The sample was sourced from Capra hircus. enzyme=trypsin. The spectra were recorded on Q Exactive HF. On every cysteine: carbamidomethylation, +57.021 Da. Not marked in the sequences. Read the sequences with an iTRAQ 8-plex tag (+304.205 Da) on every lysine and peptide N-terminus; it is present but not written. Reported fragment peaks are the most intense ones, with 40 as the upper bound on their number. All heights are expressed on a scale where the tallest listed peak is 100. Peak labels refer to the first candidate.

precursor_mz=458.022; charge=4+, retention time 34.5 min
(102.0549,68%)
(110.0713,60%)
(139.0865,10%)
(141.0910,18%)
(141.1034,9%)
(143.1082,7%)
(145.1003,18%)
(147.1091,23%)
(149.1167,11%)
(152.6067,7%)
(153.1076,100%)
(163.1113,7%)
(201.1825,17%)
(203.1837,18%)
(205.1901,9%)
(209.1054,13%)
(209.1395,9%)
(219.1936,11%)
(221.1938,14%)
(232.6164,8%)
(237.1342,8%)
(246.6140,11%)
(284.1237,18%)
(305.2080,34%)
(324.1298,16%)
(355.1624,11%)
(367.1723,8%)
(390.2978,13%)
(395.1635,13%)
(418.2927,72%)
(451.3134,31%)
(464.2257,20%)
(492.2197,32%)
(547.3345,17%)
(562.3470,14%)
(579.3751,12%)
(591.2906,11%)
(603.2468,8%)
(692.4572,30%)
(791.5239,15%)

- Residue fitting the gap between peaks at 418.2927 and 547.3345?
  The gap is 129.0418, which matches glutamate (E), residue mass 129.0426.

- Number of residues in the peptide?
  Number of residues: 11.

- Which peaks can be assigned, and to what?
  451.3134 is y1 +K, 579.3751 is y2 +Q, 692.4572 is y3 +L, 791.5239 is y4 +V, 418.2927 is b1 +I, 547.3345 is b2 +E, 562.3470 is y2-NH3, 390.2978 is a1, 284.1237 is internal PAD, 324.1298 is internal DAH, 395.1635 is internal ADAH, 492.2197 is internal PADAH, 102.0549 is imm. E, 110.0713 is imm. H, 305.2080 is tag ion

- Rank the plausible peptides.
  IEPADAHVLQK
Reliability: confident, 99%

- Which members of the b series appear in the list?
  b1 and b2.